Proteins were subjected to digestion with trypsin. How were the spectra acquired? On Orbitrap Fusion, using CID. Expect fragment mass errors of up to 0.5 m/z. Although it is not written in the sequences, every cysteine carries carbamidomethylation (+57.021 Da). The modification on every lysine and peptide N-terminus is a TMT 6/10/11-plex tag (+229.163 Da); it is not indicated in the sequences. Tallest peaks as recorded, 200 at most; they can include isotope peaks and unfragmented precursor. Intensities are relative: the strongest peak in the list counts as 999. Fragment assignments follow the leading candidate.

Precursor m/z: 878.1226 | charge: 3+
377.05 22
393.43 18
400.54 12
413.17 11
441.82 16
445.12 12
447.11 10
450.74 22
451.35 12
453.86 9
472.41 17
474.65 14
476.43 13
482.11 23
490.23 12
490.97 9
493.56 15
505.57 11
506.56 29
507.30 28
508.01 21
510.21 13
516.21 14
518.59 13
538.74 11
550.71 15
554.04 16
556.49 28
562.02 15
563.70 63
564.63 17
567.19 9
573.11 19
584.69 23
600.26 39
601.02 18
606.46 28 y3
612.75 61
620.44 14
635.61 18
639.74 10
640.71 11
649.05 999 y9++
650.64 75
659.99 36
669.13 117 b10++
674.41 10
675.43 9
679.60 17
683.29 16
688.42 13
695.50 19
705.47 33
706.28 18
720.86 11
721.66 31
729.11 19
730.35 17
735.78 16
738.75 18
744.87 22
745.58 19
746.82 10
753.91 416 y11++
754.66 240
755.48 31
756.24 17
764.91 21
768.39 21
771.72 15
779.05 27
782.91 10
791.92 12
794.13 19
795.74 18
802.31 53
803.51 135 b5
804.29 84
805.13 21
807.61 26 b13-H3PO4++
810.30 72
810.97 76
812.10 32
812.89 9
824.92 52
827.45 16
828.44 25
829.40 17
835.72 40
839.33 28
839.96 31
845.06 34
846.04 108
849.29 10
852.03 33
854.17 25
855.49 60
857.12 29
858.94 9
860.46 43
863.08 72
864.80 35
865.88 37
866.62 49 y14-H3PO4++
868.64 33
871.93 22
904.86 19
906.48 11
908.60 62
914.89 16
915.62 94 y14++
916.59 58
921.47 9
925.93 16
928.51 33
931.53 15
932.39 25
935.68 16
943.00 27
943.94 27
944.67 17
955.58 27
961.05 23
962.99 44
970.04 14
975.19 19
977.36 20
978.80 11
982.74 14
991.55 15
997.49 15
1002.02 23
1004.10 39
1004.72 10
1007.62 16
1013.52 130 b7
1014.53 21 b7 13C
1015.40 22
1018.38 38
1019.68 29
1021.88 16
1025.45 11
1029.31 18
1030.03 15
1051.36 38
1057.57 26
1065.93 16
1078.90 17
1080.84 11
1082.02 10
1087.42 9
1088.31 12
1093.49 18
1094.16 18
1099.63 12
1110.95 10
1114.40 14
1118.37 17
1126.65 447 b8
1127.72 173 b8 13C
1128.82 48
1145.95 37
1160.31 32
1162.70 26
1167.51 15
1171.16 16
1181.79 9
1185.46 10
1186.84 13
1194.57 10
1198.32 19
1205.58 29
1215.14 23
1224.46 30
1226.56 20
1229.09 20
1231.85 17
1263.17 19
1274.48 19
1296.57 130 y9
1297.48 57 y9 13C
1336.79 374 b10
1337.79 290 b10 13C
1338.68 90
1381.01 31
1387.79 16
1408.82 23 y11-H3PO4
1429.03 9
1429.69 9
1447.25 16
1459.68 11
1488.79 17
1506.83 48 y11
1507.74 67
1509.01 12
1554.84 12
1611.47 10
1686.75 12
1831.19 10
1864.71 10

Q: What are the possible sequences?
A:
#1 M(ox)ESPIPILPLPT(ph)PDAETEK, near certain

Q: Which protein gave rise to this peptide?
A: Septin-5 (Septin5, Q9Z2Q6), residues 325 to 343; number of other genes with the same peptide: 1.

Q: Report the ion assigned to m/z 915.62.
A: That peak, m/z 915.62, is y14++: the last 14 residues (PILPLPTPDAETEK), charge 2+.

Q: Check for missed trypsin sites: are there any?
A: No site was missed.

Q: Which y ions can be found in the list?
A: y3, y9, y11 and y14.